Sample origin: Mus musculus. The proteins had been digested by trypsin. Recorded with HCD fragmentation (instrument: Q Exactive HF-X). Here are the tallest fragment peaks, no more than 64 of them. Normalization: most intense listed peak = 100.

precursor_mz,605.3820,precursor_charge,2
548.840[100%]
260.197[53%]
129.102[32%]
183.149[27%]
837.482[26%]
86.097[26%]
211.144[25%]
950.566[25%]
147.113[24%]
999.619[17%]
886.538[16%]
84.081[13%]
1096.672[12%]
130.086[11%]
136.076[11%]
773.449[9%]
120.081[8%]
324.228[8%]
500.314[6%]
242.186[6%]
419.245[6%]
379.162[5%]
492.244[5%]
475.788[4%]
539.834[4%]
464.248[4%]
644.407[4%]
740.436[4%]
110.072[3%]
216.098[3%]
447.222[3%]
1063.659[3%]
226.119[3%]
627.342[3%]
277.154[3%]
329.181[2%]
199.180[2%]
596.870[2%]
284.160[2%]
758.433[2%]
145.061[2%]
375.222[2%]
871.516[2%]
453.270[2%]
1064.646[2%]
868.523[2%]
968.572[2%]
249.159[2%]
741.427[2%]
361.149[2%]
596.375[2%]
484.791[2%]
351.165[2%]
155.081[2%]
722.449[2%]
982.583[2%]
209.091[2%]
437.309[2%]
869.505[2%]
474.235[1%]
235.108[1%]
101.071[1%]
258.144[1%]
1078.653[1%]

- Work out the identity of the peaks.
  147.113 [y1 +K], 260.197 [y2 +L], 375.222 [y3 +D], 644.407 [y5 +RL], 773.449 [y6 +E], 886.538 [y7 +L], 999.619 [y8 +L], 500.314 [y8^2+], 1096.672 [y9 +P], 548.840 [y9^2+], 211.144 [b2 +IP], 324.228 [b3 +L], 437.309 [b4 +L], 722.449 [b6 +ER], 950.566 [b8 +LD], 475.788 [b8^2+], 1063.659 [b9 +L], 129.102 [y1-H2O], 130.086 [y1-NH3], 242.186 [y2-H2O], 868.523 [y7-H2O], 869.505 [y7-NH3], 1078.653 [y9-H2O], 539.834 [y9-H2O^2+], 183.149 [a2], 596.375 [precursor-H2O^2+], 596.870 [precursor-NH3^2+], 453.270 [internal-PLLE], 84.081 [imm(K-NH3)], 86.097 [imm(L/I)]

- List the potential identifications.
  IPLLERLDLK (99%)

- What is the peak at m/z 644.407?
  m/z 644.407 corresponds to y5, i.e. the last 5 residues (RLDLK), charge 1+.

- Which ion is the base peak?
  What appears at m/z 548.840 is y9^2+, namely the last 9 residues (PLLERLDLK), charge 2+.

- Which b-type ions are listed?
  b2, b3, b4, b6, b8 and b9.

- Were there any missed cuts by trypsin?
  1: after R6.